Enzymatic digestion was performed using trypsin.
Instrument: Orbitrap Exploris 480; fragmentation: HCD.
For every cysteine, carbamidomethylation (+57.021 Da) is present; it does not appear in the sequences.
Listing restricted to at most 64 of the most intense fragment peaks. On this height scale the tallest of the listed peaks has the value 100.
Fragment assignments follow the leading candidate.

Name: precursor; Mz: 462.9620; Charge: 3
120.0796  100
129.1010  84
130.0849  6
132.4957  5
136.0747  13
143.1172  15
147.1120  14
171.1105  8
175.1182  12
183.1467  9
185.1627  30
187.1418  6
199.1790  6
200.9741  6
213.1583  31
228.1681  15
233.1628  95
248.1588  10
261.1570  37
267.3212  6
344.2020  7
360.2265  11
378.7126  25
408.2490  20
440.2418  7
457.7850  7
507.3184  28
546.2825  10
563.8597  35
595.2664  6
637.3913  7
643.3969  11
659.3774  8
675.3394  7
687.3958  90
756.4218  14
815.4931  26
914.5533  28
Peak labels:
- y1 +K, 147.1120
- y2 +T, 248.1588
- y7, 687.3958
- y7++, 344.2020
- y8 +K, 815.4931
- y8++, 408.2490
- y9 +V, 914.5533
- y9++, 457.7850
- y10++ +V, 507.3184
- y11++ +I, 563.8597
- y12++ +F, 637.3913
- b2 +LF, 261.1570
- y1-H2O, 129.1010
- y1-NH3, 130.0849
- a2, 233.1628
- internal-IV-CO, 185.1627
- internal-IV, 213.1583
- internal-VK, 228.1681
- internal-FIV, 360.2265
- immonium F, 120.0796
Assignment: LFIVVKPGATLTK
ID confidence: firm
Chemical formula: C67H115N15O16
Theoretical neutral mass: 1385.8646 Da
Cleavages seen: 8 of 12
Order not shown by the fragments: P7-L11